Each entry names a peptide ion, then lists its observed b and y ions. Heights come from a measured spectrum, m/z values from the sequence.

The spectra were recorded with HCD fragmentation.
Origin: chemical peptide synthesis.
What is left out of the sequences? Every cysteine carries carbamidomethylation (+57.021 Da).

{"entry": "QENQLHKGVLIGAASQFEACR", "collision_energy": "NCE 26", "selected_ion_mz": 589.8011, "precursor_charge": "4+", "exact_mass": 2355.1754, "peak_mz": [175.1190,258.1085,335.1496,341.6525,372.1514,405.6818,406.1867,449.1978,463.5930,487.2720,516.2827,517.7725,535.2293,558.9689,574.3146,613.2940,630.8566,659.3673,682.2977,694.8859,730.4044,750.3529,773.9205,810.3563,837.9497,897.3883,911.4839,968.4254], "I": [8,5,8,13,1,4,42,5,10,11,10,2,67,3,5,2,5,4,100,29,27,2,13,17,19,12,2,3], "assignment": ["y1","b2","y2","y5²⁺","b3","y6²⁺","y3","y7²⁺","b13³⁺","b14³⁺","b15³⁺","b9²⁺","y4","b16³⁺","b10²⁺","b5","b11²⁺","b12²⁺","y5","b13²⁺","b14²⁺","b6","b15²⁺","y6","b16²⁺","y7","b17²⁺","y8"]}

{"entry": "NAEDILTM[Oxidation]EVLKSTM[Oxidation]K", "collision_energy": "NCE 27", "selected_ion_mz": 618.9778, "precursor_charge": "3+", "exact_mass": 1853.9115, "peak_mz": [147.1128,186.0873,294.1482,315.1299,395.1959,411.7413,430.1569,482.2279,543.2409,549.7803,600.3041,610.3229,656.8462,713.3882,723.4069,770.9017,822.4753,835.4230,870.9415,951.5179,1098.5533,1199.6011], "I": [20,39,3,16,3,3,13,7,4,9,56,14,77,33,8,80,5,100,15,7,3,6], "assignment": ["y1","b2","y2","b3","y3","y7²⁺","b4","y4","b5","y9²⁺","y10²⁺","y5","y11²⁺","y12²⁺","y6","y13²⁺","y7","y14²⁺","y15²⁺","y8","y9","y10"]}

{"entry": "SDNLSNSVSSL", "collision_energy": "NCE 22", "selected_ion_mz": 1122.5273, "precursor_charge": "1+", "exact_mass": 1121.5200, "peak_mz": [306.1660,317.1092,405.2344,430.1932,492.2664,517.2253,606.3093,631.2682,693.3414,718.3002,806.4254,817.3687,904.4007,920.4683,991.4327], "I": [2,5,2,14,4,13,25,23,41,48,10,100,49,8,29], "assignment": ["y3","b3","y4","b4","y5","b5","y6","b6","y7","b7","y8","b8","b9","y9","b10"]}

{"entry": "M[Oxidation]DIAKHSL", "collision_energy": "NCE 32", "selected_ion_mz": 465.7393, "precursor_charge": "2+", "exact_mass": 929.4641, "peak_mz": [110.0706,132.1019,219.1339,263.0696,334.7081,356.1928,376.1537,400.1920,484.2878,555.3250,668.4090,783.4359], "I": [36,21,52,66,15,100,38,16,26,77,28,23], "assignment": ["Imm-H","y1","y2","b2","y6²⁺","y3","b3","b7²⁺","y4","y5","y6","y7"]}

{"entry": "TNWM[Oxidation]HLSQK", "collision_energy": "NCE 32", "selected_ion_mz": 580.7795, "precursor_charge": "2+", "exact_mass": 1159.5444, "peak_mz": [147.1128,216.0979,275.1714,362.2034,380.1945,402.1772,473.2342,475.2875,507.7267,530.2557,549.2126,612.3464,686.2715,759.3818,799.3556,886.3876,945.4611,1014.4462], "I": [54,100,8,66,4,24,43,32,3,34,5,67,15,45,25,10,54,8], "assignment": ["y1","b2","y2","y3","y6²⁺","b3","y7²⁺","y4","b8²⁺","y8²⁺","b4","y5","b5","y6","b6","b7","y7","b8"]}

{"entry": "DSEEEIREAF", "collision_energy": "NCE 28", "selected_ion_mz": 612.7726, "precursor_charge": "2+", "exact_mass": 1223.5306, "peak_mz": [166.0863,203.0663,237.1234,332.1089,366.1660,430.1932,461.1514,494.7145,511.7431,522.2671,530.2331,555.2591,590.1940,635.3511,703.2781,764.3937,859.3792,893.4363,988.4218,1022.4789,1059.4589], "I": [81,43,24,26,3,9,21,24,5,84,7,1,21,75,4,86,16,100,32,36,39], "assignment": ["y1","b2","y2","b3","y3","b7²⁺","b4","b8²⁺","y8²⁺","y4","b9²⁺","y9²⁺","b5","y5","b6","y6","b7","y7","b8","y8","b9"]}

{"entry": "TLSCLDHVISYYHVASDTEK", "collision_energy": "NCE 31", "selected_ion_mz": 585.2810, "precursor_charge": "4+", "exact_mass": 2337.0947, "peak_mz": [147.1128,215.1390,276.1554,302.1711,377.2031,443.7169,492.2300,525.2485,550.2704,579.2620,588.6127,606.7802,626.3074,645.3134,650.2991,679.6509,688.3228,706.8383,708.6616,746.3563,749.3676,756.3724,824.9019,882.4154,886.4265,938.9574,981.4567,1049.4899,1212.5531,1299.5852,1412.6692], "I": [22,36,5,41,18,24,3,8,6,11,3,5,8,1,60,13,25,17,100,13,41,9,8,7,17,8,2,4,2,5,4], "assignment": ["y1","b2","y2","b3","y3","y8²⁺","y4","y9²⁺","y14³⁺","y5","y15³⁺","y10²⁺","y16³⁺","b11²⁺","y6","y17³⁺","b18³⁺","y12²⁺","y18³⁺","y19³⁺","y7","y13²⁺","y14²⁺","y15²⁺","y8","y16²⁺","b17²⁺","y9","y10","y11","y12"]}

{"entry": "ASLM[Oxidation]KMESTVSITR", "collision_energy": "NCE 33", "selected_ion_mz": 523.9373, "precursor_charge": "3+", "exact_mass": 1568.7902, "peak_mz": [159.0764,175.1190,238.6450,272.1605,276.1666,389.2507,404.1906,419.1959,476.2827,547.2908,575.3511,649.8258,676.3988,678.3314,706.3678,749.8839,763.4308,807.3739,892.4734,894.4059,995.4536,1023.5139,1151.6089], "I": [9,11,1,3,10,13,1,5,100,2,35,10,11,6,7,3,17,6,9,3,3,9,4], "assignment": ["b2","y1","y4²⁺","b3","y2","y3","b7²⁺","b4","y4","b5","y5","y11²⁺","y6","b6","y12²⁺","y13²⁺","y7","b7","y8","b8","b9","y9","y10"]}

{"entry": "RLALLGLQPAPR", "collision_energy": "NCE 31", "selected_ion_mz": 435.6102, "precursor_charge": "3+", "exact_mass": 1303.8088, "peak_mz": [175.1190,220.6344,272.1717,284.2025,312.7132,341.2296,343.2088,440.2616,454.3136,567.3977,568.3202,624.4191,737.5032,865.5618], "I": [5,10,11,2,3,2,6,100,15,9,6,68,20,4], "assignment": ["y1","y4²⁺","y2","b5²⁺","b6²⁺","b3","y3","y4","b4","b5","y5","b6","b7","b8"]}

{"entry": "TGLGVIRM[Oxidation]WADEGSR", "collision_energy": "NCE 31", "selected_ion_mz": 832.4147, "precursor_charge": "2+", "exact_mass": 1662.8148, "peak_mz": [159.0764,175.1190,272.1605,319.1725,329.1819,428.2504,448.2150,541.3344,563.2420,634.2791,697.4355,745.3588,781.8908,820.3584,844.4709,967.3938,1030.5503,1101.5874,1216.6143,1345.6569,1402.6783,1489.7104], "I": [1,15,2,26,5,6,100,2,4,2,5,2,1,7,2,3,1,2,29,6,1,2], "assignment": ["b2","y1","b3","y3","b4","b5","y4","b6","y5","y6","b7","b14²⁺","y14²⁺","y7","b8","y8","b9","b10","b11","b12","b13","b14"]}

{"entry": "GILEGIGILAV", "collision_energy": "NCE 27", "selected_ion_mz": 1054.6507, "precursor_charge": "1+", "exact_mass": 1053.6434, "peak_mz": [171.1128,284.1969,302.2074,413.2395,470.2609,583.3450,585.3970,640.3665,642.4185,753.4505,866.5346,937.5717], "I": [9,33,8,17,58,63,5,100,9,96,33,21], "assignment": ["b2","b3","y3","b4","b5","b6","y6","b7","y7","b8","b9","b10"]}